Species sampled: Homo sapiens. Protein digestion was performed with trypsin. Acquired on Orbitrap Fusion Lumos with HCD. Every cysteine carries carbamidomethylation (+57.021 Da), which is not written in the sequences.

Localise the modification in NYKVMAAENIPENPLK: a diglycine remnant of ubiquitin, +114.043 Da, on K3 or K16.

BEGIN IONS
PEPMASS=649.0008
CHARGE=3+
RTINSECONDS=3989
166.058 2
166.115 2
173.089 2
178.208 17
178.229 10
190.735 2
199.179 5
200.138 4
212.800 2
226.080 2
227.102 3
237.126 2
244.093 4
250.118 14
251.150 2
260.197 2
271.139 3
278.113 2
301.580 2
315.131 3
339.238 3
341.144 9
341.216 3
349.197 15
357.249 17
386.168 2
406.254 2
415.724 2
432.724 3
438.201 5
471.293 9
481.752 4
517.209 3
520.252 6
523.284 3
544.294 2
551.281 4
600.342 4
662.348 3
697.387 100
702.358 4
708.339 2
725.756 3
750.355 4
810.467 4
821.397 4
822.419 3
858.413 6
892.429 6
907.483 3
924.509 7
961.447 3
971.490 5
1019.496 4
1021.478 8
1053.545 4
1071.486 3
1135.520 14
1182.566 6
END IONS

K3 is the modified position, so the peptide reads NYK[GG]VMAAENIPENPLK. It is K3, and not K16, that fits y6^2 at 349.197, y3 at 357.249 and y6 at 697.387.

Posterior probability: 99%
Peak labels: {"260.197": "y2", "357.249": "y3", "471.293": "y4", "600.342": "y5", "697.387": "y6", "349.197": "y6^2", "810.467": "y7", "924.509": "y8", "1053.545": "y9", "278.113": "b2", "520.252": "b3", "750.355": "b5", "821.397": "b6", "892.429": "b7", "1021.478": "b8", "1135.520": "b9", "339.238": "y3-H2O", "907.483": "y8-NH3", "250.118": "a2", "226.080": "int EN-H2O", "227.102": "int PE", "244.093": "int EN", "315.131": "int AEN", "341.144": "int PEN", "386.168": "int AAEN", "438.201": "int PENP", "544.294": "int K[GG]VMA", "551.281": "int PENPL"}